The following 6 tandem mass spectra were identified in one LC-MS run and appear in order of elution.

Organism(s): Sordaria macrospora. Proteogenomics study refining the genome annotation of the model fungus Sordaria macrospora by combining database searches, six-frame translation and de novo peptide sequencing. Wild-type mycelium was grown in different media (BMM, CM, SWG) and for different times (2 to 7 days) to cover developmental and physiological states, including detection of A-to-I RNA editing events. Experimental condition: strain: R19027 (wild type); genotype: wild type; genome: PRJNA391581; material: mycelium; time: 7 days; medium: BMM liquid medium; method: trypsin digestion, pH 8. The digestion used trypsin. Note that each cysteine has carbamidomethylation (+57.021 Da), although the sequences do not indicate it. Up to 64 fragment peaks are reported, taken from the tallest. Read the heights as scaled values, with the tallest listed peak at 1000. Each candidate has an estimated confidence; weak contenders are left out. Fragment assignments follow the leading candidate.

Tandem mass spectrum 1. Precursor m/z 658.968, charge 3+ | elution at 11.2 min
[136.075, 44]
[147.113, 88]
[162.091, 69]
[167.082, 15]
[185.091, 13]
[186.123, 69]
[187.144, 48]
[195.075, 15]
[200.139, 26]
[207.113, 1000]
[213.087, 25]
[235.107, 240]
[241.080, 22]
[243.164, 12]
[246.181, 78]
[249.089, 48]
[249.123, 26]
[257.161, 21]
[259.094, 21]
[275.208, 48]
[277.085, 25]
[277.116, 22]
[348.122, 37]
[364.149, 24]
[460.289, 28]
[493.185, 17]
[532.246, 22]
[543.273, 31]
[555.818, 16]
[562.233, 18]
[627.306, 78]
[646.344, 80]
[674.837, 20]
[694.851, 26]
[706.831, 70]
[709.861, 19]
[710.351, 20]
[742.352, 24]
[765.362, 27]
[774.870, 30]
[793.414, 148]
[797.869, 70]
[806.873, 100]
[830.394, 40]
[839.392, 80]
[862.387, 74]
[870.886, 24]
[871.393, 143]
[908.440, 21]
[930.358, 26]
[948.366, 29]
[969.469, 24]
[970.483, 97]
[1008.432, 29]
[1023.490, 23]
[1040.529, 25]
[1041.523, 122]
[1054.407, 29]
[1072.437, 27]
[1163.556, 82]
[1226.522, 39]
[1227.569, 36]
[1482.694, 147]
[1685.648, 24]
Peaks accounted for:
y1 147.113
int GK 186.123
int AK 200.139
a2 207.113
b2 235.107
int FE-CO 249.123
int AGK 257.161
y2 275.208
int FE 277.116
b3 364.149
y4 460.289
b4 493.185
y6 646.344
y7 793.414
y15-NH3++ 797.869
y16-NH3++ 862.387
y16++ 870.886
y8 908.440
y14 1482.694
Proposed peptides:
#1 SFEEAGKGM(+15.99)NDFGENAKK - 0.99
Monoisotopic mass: 1973.8789 Da
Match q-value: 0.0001
Residues the ladder does not order: S1-F2, A5-N10, G13-E14, N15-A16

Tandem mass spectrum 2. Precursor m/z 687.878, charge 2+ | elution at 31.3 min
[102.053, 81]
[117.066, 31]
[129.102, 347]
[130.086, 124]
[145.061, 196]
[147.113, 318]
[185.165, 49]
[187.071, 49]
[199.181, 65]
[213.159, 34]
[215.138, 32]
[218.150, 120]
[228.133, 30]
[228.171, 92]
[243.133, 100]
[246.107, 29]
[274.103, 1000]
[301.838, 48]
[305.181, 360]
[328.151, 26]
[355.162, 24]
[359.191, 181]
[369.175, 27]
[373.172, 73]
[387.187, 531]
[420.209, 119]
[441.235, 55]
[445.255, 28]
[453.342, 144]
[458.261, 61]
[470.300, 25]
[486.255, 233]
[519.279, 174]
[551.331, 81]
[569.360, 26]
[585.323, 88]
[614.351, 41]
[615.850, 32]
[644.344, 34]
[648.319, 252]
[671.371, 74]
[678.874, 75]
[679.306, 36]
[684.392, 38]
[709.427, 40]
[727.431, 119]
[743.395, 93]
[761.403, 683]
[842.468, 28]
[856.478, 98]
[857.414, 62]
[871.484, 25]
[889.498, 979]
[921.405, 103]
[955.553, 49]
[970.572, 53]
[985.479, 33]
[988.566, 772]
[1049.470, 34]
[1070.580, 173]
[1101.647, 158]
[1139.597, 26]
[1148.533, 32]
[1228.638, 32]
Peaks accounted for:
a2 117.066
y1-H2O 129.102
y1-NH3 130.086
b2 145.061
y1 147.113
int IV-CO 185.165
int GE 187.071
int IV 213.159
int EI-CO 215.138
y2 218.150
int VK 228.171
int EI 243.133
a3 246.107
b3 274.103
y3 305.181
a4 359.191
b4-H2O 369.175
int VDSA 373.172
b4 387.187
y4 420.209
y8++ 445.255
a5 458.261
int EIVK 470.300
b5 486.255
y5 519.279
y10++ 551.331
b6 614.351
y11++ 615.850
y6 648.319
prec-H2O++ 678.874
b7-H2O 709.427
b7 727.431
y7-H2O 743.395
y7 761.403
b8 856.478
y8-H2O 871.484
y8 889.498
b9 955.553
y9 988.566
b10 1070.580
y10 1101.647
b11-H2O 1139.597
b12 1228.638
Proposed peptides:
#1 SGEIVKLEVDSAK - 0.99
Monoisotopic mass: 1373.7402 Da
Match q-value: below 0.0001
Residues the ladder does not order: S1-G2

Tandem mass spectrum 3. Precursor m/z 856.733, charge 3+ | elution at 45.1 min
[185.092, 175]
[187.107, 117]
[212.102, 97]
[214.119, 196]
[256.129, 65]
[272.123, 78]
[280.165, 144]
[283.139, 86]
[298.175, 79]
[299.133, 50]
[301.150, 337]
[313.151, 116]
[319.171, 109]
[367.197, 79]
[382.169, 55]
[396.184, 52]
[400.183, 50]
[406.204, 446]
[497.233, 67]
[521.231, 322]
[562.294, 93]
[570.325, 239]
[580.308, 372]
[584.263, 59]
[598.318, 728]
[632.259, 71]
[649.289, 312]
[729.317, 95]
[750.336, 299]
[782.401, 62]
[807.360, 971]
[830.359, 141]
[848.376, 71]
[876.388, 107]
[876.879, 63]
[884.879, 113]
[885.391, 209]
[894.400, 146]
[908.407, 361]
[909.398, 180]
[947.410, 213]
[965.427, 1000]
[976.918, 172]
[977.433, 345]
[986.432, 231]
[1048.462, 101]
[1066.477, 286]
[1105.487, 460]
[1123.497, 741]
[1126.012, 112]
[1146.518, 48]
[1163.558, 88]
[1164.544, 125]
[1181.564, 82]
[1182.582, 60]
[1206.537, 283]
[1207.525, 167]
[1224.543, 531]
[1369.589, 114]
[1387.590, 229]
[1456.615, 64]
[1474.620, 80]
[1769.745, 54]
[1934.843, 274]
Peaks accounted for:
int SP 185.092
int VS 187.107
int PN 212.102
b3 214.119
int SPS 272.123
int PSL-H2O 280.165
b4-H2O 283.139
int PSL 298.175
int SPN 299.133
b4 301.150
int PNT 313.151
y3 319.171
int PSPN 396.184
int SPNT 400.183
y4 406.204
int PSPNT 497.233
y5 521.231
a7 570.325
b7-H2O 580.308
int PSPNTS 584.263
b7 598.318
y6-NH3 632.259
y6 649.289
y15-NH3++ 729.317
y7 750.336
b9 782.401
y8 807.360
y18-H2O++ 884.879
y18-NH3++ 885.391
y9 908.407
y10-H2O 947.410
y10 965.427
y20-NH3++ 977.433
y11-H2O 1048.462
y11 1066.477
y12-H2O 1105.487
y12 1123.497
y23-NH3++ 1126.012
b13-H2O 1163.558
b13-NH3 1164.544
y13-H2O 1206.537
y13-NH3 1207.525
y13 1224.543
y14-H2O 1369.589
y15-H2O 1456.615
y18-NH3 1769.745
Proposed peptides:
#1 GGVSPSLPSPNTSYTGTGTGTQDSSGR - 0.99
Monoisotopic mass: 2567.1736 Da
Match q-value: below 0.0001
Residues the ladder does not order: G1-V3, P5-L7, P8-S9, P10-Y14, S25-R27

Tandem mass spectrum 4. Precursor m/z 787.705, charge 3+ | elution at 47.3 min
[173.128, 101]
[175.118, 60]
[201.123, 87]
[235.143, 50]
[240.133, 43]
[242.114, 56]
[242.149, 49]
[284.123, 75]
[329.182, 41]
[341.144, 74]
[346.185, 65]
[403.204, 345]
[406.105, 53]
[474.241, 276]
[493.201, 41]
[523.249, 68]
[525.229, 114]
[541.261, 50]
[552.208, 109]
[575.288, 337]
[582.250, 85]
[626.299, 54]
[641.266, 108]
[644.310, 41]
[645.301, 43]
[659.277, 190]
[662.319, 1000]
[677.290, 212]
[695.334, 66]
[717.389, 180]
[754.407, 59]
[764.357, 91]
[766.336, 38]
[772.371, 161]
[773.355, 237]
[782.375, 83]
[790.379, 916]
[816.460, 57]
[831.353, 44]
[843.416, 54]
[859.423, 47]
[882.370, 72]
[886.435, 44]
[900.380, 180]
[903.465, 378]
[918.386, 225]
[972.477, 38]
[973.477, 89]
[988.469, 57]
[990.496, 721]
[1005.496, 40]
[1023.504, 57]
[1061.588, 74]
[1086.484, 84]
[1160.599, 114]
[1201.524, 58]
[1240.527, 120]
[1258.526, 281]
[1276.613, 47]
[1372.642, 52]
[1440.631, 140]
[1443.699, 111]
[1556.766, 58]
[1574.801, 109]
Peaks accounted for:
int LS-CO 173.128
y1 175.118
int LS 201.123
int SGP 242.114
int LQ 242.149
int PAD 284.123
int SLQ 329.182
int PADG 341.144
y3 346.185
y4 403.204
y5 474.241
b6 493.201
int PSPGSP 523.249
int PGSPAD 525.229
int PADGLS 541.261
y6 575.288
y7-H2O 644.310
y7-NH3 645.301
b8-H2O 659.277
y7 662.319
b8 677.290
y8-H2O 772.371
y8-NH3 773.355
y8 790.379
b10 831.353
y19++ 886.435
b11-H2O 900.380
y9 903.465
b11 918.386
y10-H2O 972.477
y10-NH3 973.477
y10 990.496
b13 1086.484
y12 1160.599
b14 1201.524
b15-H2O 1240.527
b15 1258.526
b17-H2O 1440.631
y15 1443.699
Proposed peptides:
#1 FSGGSGPSPGSPADGLSLQSTAGGNR - 0.99
Monoisotopic mass: 2360.0993 Da
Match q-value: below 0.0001
Residues the ladder does not order: F1-G6, P9-G10, P12-A13, G24-N25

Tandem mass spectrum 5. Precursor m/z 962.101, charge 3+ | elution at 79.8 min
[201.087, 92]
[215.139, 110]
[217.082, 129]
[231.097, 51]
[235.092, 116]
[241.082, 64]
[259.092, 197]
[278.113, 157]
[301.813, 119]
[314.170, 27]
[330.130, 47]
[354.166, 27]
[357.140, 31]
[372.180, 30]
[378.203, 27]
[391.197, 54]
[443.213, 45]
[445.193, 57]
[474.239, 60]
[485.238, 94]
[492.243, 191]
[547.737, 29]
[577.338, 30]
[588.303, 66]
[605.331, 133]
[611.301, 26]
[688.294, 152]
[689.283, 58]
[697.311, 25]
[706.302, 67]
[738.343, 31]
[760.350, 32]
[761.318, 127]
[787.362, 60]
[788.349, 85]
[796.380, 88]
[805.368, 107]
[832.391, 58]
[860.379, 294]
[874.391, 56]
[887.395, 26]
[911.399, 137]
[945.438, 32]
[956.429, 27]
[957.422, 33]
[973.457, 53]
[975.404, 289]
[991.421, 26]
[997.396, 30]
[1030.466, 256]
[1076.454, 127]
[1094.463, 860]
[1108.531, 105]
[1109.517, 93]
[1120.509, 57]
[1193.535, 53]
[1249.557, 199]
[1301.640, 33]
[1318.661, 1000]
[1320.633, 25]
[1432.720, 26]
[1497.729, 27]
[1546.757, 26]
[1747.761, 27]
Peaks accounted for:
int AE 201.087
y2-H2O 217.082
a2 231.097
y2 235.092
b2-H2O 241.082
b2 259.092
int NY 278.113
int ELA 314.170
int AEE 330.130
b3-H2O 354.166
int PSGD 357.140
b3 372.180
int EELA 443.213
y4-H2O 445.193
int PSGDK 485.238
y10++ 547.737
b6-H2O 688.294
b6-NH3 689.283
b6 706.302
y6 738.343
b7-H2O 787.362
b7-NH3 788.349
b7 805.368
b8-H2O 874.391
prec-NH3+++ 956.429
b9-H2O 973.457
y10-CH4SO 1030.466
y10-H2O 1076.454
y10 1094.463
b10 1120.509
y11 1193.535
b11 1249.557
y16-NH3 1747.761
Proposed peptides:
#1 EEIGNYVSVEELAEEVPSGDKM(+15.99)EVDT - 0.90
Monoisotopic mass: 2883.2855 Da
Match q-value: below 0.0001
Residues the ladder does not order: G4-Y6, S8-E10, L12-E15, P17-D20, K21-V24, D25-T26
Probably co-isolated: TLYNIPIGNSLFDEAGAK, 2+, precursor 962.00. Ions: b2 215.139, b3 378.203, b4 492.243, b5 605.331, y11 1108.531, y13 1318.661

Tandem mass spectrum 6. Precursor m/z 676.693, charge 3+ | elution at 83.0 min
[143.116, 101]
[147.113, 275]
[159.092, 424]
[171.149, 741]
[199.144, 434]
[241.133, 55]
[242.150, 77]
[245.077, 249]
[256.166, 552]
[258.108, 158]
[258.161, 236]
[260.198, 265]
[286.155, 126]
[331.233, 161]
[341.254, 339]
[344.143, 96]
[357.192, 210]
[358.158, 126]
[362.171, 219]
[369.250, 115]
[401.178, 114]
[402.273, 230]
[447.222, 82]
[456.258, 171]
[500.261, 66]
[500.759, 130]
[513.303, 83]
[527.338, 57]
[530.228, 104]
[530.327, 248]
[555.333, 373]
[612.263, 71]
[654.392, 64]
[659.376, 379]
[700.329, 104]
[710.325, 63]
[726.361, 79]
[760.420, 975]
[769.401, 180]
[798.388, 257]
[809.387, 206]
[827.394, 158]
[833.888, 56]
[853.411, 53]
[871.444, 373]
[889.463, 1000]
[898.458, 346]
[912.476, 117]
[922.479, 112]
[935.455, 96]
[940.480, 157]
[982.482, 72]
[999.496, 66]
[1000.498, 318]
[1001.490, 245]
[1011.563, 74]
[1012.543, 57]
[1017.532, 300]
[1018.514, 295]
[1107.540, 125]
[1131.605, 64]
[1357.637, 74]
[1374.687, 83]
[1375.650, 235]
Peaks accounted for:
y1 147.113
imm W 159.092
a2 171.149
b2 199.144
int LQ 242.150
int DE 245.077
b3 256.166
int QE 258.108
int WV-CO 258.161
y2 260.198
int WV 286.155
y3 331.233
a4 341.254
int VDE 344.143
int GIW 357.192
int DEL 358.158
b4 369.250
y4 402.273
int VGIW 456.258
y9-H2O++ 500.261
y9-NH3++ 500.759
y5-NH3 513.303
a5 527.338
int WVDE 530.228
y5 530.327
b5 555.333
b6 654.392
y6 659.376
y7 760.420
y8-H2O 871.444
y8 889.463
b8 898.458
y9-H2O 999.496
y9-NH3 1000.498
b9 1011.563
y9 1017.532
y12-NH3 1357.637
y12 1374.687
Proposed peptides:
#1 VVGIWVDELQETEQAALK - 0.99
Monoisotopic mass: 2027.0575 Da
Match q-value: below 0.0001
Residues the ladder does not order: D7-E8